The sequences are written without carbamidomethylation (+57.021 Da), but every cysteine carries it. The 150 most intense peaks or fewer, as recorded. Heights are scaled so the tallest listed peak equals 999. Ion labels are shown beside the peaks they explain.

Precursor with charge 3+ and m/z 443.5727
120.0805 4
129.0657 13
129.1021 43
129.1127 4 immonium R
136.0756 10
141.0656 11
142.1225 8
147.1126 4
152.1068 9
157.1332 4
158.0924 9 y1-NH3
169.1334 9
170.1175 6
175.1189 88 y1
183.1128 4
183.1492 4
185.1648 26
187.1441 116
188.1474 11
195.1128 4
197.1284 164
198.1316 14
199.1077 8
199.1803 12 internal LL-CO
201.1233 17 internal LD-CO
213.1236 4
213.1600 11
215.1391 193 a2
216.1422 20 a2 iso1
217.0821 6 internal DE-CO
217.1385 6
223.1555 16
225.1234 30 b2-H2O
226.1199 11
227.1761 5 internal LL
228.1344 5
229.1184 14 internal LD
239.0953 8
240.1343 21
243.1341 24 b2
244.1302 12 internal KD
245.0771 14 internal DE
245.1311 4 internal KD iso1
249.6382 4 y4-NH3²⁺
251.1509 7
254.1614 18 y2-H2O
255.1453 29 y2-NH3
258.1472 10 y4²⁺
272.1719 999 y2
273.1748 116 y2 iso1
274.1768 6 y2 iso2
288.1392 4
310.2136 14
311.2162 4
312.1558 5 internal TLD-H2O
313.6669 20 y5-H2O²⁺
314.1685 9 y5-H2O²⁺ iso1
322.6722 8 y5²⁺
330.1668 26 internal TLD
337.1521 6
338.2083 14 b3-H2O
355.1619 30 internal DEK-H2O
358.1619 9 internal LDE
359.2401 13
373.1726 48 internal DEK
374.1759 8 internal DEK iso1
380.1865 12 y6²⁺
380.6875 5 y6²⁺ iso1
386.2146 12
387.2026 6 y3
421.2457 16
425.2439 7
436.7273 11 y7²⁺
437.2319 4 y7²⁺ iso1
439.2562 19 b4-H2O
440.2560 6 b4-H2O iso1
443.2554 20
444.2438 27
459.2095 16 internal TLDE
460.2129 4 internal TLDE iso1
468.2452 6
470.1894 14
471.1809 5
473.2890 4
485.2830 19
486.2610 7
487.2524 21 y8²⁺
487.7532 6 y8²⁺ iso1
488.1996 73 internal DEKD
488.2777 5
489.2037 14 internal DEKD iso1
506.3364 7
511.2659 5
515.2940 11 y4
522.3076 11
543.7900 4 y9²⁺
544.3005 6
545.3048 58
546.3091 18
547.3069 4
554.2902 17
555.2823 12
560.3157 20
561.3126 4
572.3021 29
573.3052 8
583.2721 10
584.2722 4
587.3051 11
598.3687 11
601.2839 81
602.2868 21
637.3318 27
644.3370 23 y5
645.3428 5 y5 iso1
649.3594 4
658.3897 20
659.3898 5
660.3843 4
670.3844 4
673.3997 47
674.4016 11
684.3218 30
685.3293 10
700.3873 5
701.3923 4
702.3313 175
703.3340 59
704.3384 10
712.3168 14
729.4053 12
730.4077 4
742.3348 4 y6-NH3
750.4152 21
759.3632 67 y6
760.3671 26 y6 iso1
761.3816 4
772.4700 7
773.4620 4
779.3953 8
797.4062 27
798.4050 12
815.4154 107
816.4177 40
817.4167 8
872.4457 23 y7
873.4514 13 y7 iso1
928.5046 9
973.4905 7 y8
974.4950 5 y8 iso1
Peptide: ELLTLDEKDPR (very high, 99%)
Explained intensity: 55%
Cleavages seen: 9 of 10
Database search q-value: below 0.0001
Protein: Small ribosomal subunit protein uS4 (RPS9, P46781)
Residues: 59-69
Protein's organism: Homo sapiens
Precursor neutral mass: 1327.696 Da
Probably co-isolated: KLENSPLGEALR, 3+, precursor 442.92. Ions: 359.2401 = y3; 545.3048 = y5; 572.3021 = b5; 658.3897 = y6

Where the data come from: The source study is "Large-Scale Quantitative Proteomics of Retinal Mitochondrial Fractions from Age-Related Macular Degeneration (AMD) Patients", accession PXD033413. Species of origin: Homo sapiens. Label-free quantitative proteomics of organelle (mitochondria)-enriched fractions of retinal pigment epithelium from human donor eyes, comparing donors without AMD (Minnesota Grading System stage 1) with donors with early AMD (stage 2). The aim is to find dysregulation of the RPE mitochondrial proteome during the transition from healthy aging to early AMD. Recorded for this sample: material: retinal pigment epithelium, organelle-enriched fraction; clinical group: early AMD (Minnesota Grading System stage 2). Digestion of the proteins employed trypsin. Note that the instrument was Orbitrap Fusion Lumos.